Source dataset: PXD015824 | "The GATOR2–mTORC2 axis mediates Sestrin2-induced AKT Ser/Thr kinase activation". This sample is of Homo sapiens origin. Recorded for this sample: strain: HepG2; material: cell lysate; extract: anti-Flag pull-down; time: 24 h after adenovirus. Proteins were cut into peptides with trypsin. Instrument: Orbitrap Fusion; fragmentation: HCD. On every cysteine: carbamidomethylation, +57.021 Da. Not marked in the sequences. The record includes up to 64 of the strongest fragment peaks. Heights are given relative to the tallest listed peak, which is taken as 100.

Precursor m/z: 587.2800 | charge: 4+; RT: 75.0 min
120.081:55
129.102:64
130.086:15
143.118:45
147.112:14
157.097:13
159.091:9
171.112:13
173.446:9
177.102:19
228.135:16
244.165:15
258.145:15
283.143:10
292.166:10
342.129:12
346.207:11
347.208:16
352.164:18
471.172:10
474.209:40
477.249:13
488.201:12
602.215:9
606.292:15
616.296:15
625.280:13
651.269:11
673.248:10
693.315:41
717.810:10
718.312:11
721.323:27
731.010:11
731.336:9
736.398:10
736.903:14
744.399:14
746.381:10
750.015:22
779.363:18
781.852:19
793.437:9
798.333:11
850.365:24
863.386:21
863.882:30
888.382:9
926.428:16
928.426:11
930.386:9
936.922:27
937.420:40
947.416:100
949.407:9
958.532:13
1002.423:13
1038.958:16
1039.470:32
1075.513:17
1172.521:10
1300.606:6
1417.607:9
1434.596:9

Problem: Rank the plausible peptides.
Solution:
  VGLGFFYKDEDKPEDEMAQK (very high, 99%)

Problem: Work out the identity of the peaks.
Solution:
| m/z | ion |
|---|---|
| 947.416 | y(8) |
| 129.102 | a(2) |
| 120.081 | immonium F |
| 143.118 | internal-GL-28 |
| 937.420 | y(15)^2 13C |
| 474.209 | y(8)^2 |
| 863.882 | y(14)^2 13C |
| 721.323 | y(6) |
| 936.922 | y(15)^2 |
| 850.365 | y(7) |
| 863.386 | y(14)^2 |
| 781.852 | y(13)^2 |
| 352.164 | y(6)-18^2 |
| 1075.513 | y(9) |
| 228.135 | internal-GLG |
| 926.428 | b(16)-18^2 |
| 1038.958 | y(17)^2 |
| 606.292 | y(5) |
| 130.086 | y(1)-17 |
| 258.145 | y(2)-17 |
| 147.112 | y(1) |
| 171.112 | internal-GL |
| 157.097 | b(2) |
| 477.249 | y(4) |
| 342.129 | internal-PED |
| 488.201 | internal-KDED |
| 718.312 | y(12)^2 13C |
| 346.207 | y(3) |
| 1172.521 | y(10)-18 |
| 292.166 | internal-YK |
| 673.248 | internal-PEDEMA |
| 717.810 | y(12)^2 |
| 471.172 | internal-PEDE |
| 1434.596 | y(12) |
| 602.215 | internal-PEDEM |
| 930.386 | y(8)-17 |

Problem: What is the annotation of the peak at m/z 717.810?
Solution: Assignment for m/z 717.810: y(12)^2, i.e. the last 12 residues (DEDKPEDEMAQK), charge 2+.

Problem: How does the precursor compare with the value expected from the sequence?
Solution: Calculated m/z: 587.2794; error: +1.0 ppm.

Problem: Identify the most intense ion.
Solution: You are looking at y(8) at m/z 947.416, which corresponds to the last 8 residues (PEDEMAQK), charge 1+.